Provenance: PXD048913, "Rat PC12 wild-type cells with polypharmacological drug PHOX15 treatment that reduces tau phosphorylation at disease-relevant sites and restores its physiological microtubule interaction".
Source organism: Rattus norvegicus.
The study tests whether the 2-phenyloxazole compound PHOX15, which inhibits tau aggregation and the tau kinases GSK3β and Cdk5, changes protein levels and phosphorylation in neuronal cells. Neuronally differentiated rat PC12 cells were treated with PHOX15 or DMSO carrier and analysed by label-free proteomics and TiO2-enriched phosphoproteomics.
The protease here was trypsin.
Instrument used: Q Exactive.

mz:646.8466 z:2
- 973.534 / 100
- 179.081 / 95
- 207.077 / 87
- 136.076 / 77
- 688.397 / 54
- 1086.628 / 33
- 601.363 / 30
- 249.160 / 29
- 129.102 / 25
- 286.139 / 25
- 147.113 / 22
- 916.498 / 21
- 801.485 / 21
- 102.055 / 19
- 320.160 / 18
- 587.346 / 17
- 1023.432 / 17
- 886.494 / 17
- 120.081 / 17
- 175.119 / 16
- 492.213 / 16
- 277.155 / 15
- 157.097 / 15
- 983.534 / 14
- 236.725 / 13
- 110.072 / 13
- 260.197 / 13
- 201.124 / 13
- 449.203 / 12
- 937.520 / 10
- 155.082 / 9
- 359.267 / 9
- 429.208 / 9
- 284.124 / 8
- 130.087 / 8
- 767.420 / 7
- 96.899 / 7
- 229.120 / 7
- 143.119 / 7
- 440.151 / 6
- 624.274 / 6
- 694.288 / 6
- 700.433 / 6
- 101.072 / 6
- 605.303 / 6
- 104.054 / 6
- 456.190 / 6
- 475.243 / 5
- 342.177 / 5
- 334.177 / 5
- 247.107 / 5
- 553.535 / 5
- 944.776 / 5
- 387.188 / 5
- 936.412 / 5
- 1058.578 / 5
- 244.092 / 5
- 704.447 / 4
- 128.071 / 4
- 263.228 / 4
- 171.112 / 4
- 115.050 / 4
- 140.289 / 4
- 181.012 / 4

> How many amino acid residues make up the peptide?
12 residues long.

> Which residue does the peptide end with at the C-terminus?
That is lysine (K).

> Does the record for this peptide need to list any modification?
Yes, the peptide carries carbamylation on the N-terminus.

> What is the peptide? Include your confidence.
(carb)-YLGDLSGGQVLK
Certainty: 85%
Also possible: other, probability 15%

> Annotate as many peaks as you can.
{"Q immonium": 101.072, "int. GG": 115.050, "y1-H2O": 129.102, "y1-NH3": 130.087, "Y immonium": 136.076, "int. LG-CO": 143.119, "y1": 147.113, "int. LG": 171.112, "a1": 179.081, "int. LS": 201.124, "b1": 207.077, "int. DL": 229.120, "y2": 260.197, "int. LGD": 286.139, "b2": 320.160, "int. GGQV": 342.177, "y3": 359.267, "b4": 492.213, "y6": 601.363, "b5": 605.303, "y7": 688.397, "y8": 801.485, "y9": 916.498, "y10": 973.534, "y11": 1086.628}

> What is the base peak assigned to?
At m/z 973.534: y10, corresponding to the last 10 residues (GDLSGGQVLK), charge 1+.

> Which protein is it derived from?
Heme oxygenase 1 (Hmox1, P06762), residues 137 to 148.

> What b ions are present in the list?
b1, b2, b4 and b5.